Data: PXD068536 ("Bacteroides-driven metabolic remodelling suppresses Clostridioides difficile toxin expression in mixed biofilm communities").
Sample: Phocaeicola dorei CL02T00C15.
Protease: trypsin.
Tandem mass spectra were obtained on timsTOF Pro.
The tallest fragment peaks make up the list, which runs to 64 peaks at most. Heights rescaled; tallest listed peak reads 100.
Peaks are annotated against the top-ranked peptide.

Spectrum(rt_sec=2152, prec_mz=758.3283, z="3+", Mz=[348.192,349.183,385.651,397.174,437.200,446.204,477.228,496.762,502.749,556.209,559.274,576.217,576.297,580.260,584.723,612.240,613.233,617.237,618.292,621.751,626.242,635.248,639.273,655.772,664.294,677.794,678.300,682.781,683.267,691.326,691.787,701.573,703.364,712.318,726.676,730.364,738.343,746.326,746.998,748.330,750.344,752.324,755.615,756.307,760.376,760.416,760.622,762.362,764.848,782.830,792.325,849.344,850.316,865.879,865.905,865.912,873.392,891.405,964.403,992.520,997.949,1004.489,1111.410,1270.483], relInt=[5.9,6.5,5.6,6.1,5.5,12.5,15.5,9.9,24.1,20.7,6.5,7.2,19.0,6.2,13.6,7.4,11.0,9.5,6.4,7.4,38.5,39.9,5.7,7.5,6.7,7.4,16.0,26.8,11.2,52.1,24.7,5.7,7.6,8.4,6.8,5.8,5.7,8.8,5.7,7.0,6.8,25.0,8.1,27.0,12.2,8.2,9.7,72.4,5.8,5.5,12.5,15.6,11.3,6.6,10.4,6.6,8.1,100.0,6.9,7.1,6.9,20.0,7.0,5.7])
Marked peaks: 348.192 [y3]; 437.200 [y8-H2O++]; 446.204 [y8++]; 477.228 [y4]; 502.749 [y9++]; 556.209 [b9++]; 559.274 [y5-NH3]; 576.217 [b10-NH3++]; 576.297 [y5]; 584.723 [b10++]; 626.242 [b11-H2O++]; 635.248 [b11++]; 682.781 [b12-H2O++]; 683.267 [b12-NH3++]; 691.326 [y6]; 691.787 [b12++]; 752.324 [prec-H2O+++]; 756.307 [b13++]; 762.362 [y7]; 782.830 [b14-H2O++]; 849.344 [b15++]; 873.392 [y8-H2O]; 891.405 [y8]; 997.949 [y18++]; 1004.489 [y9]; 1111.410 [b9]
Assignment: YDTM[+15.9949]HGQFDGTIEADVENSK - high
Mods: oxidation on M4; Molecular formula: C95H141N25O38S; Calculated monoisotopic mass: 2271.9590 Da; Precursor error: +1.8 ppm; Matched intensity: 67%; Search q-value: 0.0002; Protein: NAD-dependent glyceraldehyde-3-phosphate dehydrogenase (gap, A0AB35CA05); Location: 46-65; Precursor neutral mass: 2271.963 Da; Order not shown by the fragments: Y1-D2, T3-D9, N18-K20